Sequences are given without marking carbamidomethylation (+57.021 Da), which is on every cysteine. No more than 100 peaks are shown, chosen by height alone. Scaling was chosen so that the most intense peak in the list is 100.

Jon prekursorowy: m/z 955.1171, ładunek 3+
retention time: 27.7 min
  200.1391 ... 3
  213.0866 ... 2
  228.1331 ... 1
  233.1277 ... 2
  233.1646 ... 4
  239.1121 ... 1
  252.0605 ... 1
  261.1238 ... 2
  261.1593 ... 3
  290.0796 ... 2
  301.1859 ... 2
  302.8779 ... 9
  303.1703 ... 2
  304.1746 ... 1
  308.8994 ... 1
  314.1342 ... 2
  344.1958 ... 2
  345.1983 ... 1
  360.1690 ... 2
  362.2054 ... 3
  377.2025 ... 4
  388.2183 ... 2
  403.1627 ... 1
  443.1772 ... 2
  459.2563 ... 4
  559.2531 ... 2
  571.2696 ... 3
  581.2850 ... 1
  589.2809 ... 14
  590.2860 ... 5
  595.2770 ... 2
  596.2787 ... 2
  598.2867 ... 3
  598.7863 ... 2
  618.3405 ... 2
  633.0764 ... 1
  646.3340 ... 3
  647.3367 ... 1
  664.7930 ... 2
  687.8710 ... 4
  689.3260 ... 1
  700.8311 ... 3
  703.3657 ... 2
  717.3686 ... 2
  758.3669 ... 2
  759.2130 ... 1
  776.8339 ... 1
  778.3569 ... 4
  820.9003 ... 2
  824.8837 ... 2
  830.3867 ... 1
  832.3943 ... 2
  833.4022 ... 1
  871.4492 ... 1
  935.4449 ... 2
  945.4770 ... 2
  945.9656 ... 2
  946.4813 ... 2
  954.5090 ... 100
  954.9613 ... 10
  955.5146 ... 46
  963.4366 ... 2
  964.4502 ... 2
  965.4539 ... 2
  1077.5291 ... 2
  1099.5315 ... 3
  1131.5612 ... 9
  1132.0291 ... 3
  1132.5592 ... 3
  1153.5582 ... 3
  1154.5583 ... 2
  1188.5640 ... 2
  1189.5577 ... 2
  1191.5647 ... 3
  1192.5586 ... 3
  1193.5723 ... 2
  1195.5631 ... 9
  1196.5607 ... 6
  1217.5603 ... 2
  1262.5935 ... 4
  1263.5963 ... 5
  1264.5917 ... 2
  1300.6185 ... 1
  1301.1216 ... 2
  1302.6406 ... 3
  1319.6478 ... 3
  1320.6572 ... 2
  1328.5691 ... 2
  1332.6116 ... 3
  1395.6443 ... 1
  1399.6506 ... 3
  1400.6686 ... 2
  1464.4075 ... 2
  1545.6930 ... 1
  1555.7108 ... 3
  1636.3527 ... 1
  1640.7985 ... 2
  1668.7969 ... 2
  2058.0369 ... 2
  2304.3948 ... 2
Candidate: AKCELSSSVQTDINLPYLTM[Oxidation]DASGPK with a sodium ion in place of a proton (+21.982 Da) (unlocalised)
Confidence: low, 40%
Fragment annotation: 589.28 [y11-H2O++]; 1195.56 [y11]; 1131.56 [y11-CH4SO]; 1196.56 [y11 isotope]; 459.26 [y5]; 778.36 [b14++]; 1192.56 [b11 isotope]; 200.14 [b2]; 598.29 [y11++]; 1132.56 [y11-CH4SO isotope]; 1191.56 [b11]; 1332.61 [y24++]; 1555.71 [b14]; 596.28 [b11++]; 758.37 [y8-CH4SO]; 1668.80 [b15]; 664.79 [b12++]; 598.79 [y11++ isotope]; 360.17 [b3]; 1328.57 [b12]; 1193.57 [b11 2nd isotope]; 301.19 [y3]; 935.44 [y9]; 1640.80 [a15]; 388.22 [y4]; 871.45 [y9-CH4SO]; 689.33 [b6]; 403.16 [int(CEL)]

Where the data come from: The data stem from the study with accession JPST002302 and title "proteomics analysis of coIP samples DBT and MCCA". Sample: Mus musculus. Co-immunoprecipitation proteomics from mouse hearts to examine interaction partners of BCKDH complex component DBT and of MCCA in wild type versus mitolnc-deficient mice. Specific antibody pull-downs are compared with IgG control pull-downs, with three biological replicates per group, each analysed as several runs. Experimental condition: genotype: wild type; treatment: anti-DBT antibody pull-down. The peptides result from digestion with trypsin. Acquisition details: instrument Q Exactive, fragmentation HCD.